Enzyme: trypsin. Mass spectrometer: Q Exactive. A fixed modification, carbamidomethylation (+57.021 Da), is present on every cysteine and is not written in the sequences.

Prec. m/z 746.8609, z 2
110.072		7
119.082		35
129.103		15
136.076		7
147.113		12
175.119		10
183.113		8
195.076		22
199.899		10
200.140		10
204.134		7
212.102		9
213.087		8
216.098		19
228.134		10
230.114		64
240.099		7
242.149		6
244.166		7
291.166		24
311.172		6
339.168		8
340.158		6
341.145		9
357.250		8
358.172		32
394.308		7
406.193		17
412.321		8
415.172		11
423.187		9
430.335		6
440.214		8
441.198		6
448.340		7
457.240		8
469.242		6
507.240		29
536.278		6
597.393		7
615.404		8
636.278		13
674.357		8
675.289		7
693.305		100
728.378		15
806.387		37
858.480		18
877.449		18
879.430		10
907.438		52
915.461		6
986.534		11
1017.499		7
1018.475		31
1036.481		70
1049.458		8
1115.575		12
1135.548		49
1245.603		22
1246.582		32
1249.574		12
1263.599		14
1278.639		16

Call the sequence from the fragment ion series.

For precursor m/z 746.8609 and charge 2+: neutral mass 1491.707 Da.

Reading from the C-terminal end, the y series starts at water plus a proton (19.018):
y1 147.113: +128.095 = K
y2 204.134: +57.021 = G
y3 291.166: +87.032 = S
y4 406.193: +115.027 = D
y5 507.240: +101.047 = T
y6 636.278: +129.038 = E
y7 693.305: +57.027 = G
y8 806.387: +113.082 = L/I
y9 907.438: +101.051 = T
y10 1036.481: +129.043 = E
y11 1135.548: +99.067 = V
y12 1263.599: +128.051 = Q
From the final y ion to the whole peptide (MH+): 229.12 = a gap consistent with Q + T

b series, reading in from the N-terminus, initial value a proton (1.007):
b2 230.114: +229.107 = a gap consistent with Q + T
b3 358.172: +128.058 = Q
b4 457.240: +99.068 = V

Combined: {229.107}QVETLGETDSGK. These steps give only the mass of each gap. L = Leu or Ile.

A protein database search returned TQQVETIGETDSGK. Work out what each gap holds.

229.107: TQ, 229.106 by calculation
Total: 1491.705 Da calculated, 1491.707 Da from the precursor.

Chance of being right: 0.99
Fragment matches:
129.103  y1-H2O
147.113  y1
200.140  int QV-CO
204.134  y2
212.102  b2-H2O
213.087  b2-NH3
228.134  int QV
230.114  b2
291.166  y3
340.158  b3-H2O
341.145  b3-NH3
358.172  b3
406.193  y4
440.214  b4-NH3
457.240  b4
507.240  y5
636.278  y6
675.289  y7-H2O
693.305  y7
806.387  y8
907.438  y9
1018.475  y10-H2O
1036.481  y10
1135.548  y11
1245.603  y12-H2O
1246.582  y12-NH3
1263.599  y12